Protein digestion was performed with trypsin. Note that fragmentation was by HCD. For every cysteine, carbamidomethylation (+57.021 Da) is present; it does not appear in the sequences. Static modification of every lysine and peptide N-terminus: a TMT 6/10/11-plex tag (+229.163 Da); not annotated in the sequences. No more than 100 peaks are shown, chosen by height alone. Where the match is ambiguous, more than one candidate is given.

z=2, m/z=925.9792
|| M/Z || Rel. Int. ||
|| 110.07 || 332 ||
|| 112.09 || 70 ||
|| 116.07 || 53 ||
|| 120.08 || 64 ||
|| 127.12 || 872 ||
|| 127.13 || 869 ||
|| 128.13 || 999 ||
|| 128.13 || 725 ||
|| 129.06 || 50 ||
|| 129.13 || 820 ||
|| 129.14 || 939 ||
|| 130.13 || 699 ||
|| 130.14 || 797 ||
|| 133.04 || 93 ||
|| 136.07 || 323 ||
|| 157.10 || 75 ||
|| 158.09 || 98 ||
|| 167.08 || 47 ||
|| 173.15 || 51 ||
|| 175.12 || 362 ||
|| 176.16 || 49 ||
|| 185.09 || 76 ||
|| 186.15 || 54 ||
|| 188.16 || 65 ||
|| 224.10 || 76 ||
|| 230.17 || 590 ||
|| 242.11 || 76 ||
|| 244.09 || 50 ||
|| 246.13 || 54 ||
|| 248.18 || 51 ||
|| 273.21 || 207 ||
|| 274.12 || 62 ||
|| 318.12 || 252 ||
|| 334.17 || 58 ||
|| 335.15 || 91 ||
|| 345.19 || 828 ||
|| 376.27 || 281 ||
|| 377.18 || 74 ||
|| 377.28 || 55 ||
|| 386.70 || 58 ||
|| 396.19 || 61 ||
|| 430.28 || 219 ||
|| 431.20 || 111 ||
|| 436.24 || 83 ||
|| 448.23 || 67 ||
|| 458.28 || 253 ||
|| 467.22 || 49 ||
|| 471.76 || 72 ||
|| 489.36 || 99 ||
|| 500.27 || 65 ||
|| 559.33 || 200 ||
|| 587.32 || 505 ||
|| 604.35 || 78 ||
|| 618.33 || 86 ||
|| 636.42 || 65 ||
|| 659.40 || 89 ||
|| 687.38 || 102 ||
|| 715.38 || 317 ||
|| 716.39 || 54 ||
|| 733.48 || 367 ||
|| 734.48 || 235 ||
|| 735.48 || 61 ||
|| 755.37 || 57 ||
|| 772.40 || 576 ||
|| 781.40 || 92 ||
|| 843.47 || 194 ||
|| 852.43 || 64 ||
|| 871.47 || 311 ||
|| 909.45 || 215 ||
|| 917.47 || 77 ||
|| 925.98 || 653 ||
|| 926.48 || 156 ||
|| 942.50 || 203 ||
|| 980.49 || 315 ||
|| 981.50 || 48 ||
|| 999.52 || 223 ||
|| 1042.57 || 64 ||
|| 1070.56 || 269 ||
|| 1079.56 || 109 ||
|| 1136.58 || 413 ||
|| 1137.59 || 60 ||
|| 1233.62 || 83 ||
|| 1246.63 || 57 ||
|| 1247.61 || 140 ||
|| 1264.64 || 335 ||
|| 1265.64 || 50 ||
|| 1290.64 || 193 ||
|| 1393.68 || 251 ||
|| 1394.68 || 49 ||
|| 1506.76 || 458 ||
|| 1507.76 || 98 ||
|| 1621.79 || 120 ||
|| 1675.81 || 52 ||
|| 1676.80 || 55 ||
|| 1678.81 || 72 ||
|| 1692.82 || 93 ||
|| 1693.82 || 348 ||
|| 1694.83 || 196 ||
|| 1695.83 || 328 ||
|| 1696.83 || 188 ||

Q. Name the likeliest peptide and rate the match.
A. DLEQGVAGAYGLLCR, very strong

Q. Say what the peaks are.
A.
ion	m/z
y1	175.12
y2	335.15
y3	448.23
y5	618.33
y6	781.40
y7	852.43
y8	909.45
y9	980.49
y10	1079.56
y11	1136.58
y12	1264.64
y13	1393.68
y14	1506.76
b1	345.19
b2	458.28
b3	587.32
b4	715.38
b5	772.40
b6	871.47
b7	942.50
b8	999.52
b9	1070.56
b10	1233.62
b11	1290.64
y1-NH3	158.09
y2-NH3	318.12
y3-NH3	431.20
y12-NH3	1247.61
b5-NH3	755.37
a2	430.28
a3	559.33
a4	687.38
a6	843.47
a9	1042.57
precursor-NH3++	917.47
precursor++	925.98
int. AG	129.06
int. GV	157.10
int. LC-CO	246.13
int. LC	274.12
int. YGL	334.17
imm. R-NH3	112.09
imm. C(cam)	133.04
imm. Y	136.07
tag ion	230.17
reporter	127.12
reporter	127.13
reporter	128.13
reporter	128.13
reporter	129.13
reporter	129.14
reporter	130.13
reporter	130.14
precursor++ 13C	926.48
y9 13C	981.50
y11 13C	1137.59
y12 13C	1265.64
y13 13C	1394.68
y14 13C	1507.76

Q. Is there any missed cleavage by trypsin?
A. Zero missed sites.

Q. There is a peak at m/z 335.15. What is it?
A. Ion y2 is the peak at m/z 335.15: the last 2 residues (CR), charge 1+.